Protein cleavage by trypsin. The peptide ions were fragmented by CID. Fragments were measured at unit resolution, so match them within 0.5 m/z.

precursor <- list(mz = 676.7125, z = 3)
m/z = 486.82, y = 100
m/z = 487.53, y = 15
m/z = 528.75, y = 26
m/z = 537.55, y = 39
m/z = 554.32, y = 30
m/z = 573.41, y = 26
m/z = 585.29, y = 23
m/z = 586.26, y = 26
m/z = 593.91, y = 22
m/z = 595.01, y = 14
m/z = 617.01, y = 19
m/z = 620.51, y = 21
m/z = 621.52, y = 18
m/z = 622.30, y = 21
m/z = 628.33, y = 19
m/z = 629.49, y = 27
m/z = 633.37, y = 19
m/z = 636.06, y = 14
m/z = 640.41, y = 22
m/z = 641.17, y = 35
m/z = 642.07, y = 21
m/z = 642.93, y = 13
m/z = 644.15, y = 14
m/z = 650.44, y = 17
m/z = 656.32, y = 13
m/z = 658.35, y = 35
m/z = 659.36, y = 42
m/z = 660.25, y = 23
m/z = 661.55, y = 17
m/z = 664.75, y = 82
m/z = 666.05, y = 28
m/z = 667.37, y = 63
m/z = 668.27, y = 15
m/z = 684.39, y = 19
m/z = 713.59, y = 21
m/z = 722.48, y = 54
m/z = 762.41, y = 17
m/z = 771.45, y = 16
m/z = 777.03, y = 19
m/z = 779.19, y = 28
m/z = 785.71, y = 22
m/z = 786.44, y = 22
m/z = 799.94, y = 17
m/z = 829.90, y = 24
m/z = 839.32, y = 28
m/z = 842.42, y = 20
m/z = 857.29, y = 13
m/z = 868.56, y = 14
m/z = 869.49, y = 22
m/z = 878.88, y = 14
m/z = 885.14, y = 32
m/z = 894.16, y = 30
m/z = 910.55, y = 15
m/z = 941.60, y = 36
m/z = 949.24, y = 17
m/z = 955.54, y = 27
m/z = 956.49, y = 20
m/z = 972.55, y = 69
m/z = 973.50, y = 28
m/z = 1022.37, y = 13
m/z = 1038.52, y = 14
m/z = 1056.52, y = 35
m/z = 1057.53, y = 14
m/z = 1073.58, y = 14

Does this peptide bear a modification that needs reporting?
None.

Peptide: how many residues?
20 residues.

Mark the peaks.
y6 = 633.37 | y7 = 762.41 | y9 = 972.55 | y9++ = 486.82 | y10 = 1073.58 | y10++ = 537.55 | y11++ = 593.91 | y12++ = 629.49 | y14++ = 722.48 | y15++ = 779.19 | y17++ = 894.16 | b6 = 585.29 | b7 = 684.39 | b8 = 771.45 | b9 = 842.42 | b10 = 955.54 | b11 = 1056.52 | b18++ = 885.14 | b19++ = 941.60 | b10 M+1 = 956.49 | y9 M+1 = 973.50 | b11 M+1 = 1057.53

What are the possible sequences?
1. GALETLVSALTPIETSQGLK: 0.99